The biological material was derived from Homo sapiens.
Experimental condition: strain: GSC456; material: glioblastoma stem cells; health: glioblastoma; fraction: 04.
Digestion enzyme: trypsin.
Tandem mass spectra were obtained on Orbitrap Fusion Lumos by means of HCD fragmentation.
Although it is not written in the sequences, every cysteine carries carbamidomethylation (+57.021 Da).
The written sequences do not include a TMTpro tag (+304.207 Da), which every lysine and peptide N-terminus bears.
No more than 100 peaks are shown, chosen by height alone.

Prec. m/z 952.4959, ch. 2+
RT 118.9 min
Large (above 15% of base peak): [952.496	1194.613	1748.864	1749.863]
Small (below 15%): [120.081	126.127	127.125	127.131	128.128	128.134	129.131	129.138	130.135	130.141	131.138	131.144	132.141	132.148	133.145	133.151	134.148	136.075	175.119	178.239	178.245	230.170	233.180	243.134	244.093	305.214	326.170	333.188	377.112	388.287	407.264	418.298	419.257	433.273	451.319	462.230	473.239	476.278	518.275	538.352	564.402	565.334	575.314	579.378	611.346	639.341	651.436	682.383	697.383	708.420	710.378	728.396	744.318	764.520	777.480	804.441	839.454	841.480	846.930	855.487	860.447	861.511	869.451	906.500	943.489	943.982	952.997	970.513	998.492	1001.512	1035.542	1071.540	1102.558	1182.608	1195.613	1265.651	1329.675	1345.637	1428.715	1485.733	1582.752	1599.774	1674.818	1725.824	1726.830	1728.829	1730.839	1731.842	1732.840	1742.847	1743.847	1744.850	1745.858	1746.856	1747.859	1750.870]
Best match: NGYAPVEFFLEGTR - confident, 99%
Monoisotopic mass: 1902.9801 Da | Bond coverage: 11 of 13 | Protein match: Dihydroxyacetone phosphate acyltransferase (GNPAT, O15228) | Organism: Homo sapiens | Observed mass: 1902.977 Da | Residues the ladder does not order: P5-V6, G12-T13
Fragment matches: 175.119 y1+ | 333.188 y3+ | 462.230 y4+ | 575.314 y5+ | 869.451 y7+ | 998.492 y8+ | 1194.613 y10+ | 1265.651 y11+ | 1428.715 y12+ | 1485.733 y13+ | 419.257 b1+ | 476.278 b2+ | 639.341 b3+ | 710.378 b4+ | 906.500 b6+ | 1035.542 b7+ | 1182.608 b8+ | 1329.675 b9+ | 611.346 a3+ | 682.383 a4+ | 943.489 p-H2O++ | 943.982 p-NH3++ | 952.496 p++ | 326.170 internal PVE | 473.239 internal PVEF | 120.081 Imm-F | 136.075 Imm-Y | 305.214 tag ion | 126.127 tag reporter | 127.125 tag reporter | 127.131 tag reporter | 128.128 tag reporter | 128.134 tag reporter | 129.131 tag reporter | 129.138 tag reporter | 130.135 tag reporter | 130.141 tag reporter | 131.138 tag reporter | 131.144 tag reporter | 132.141 tag reporter | 132.148 tag reporter | 133.145 tag reporter | 133.151 tag reporter | 134.148 tag reporter | 952.997 p++ iso1 | 1195.613 y10+ iso1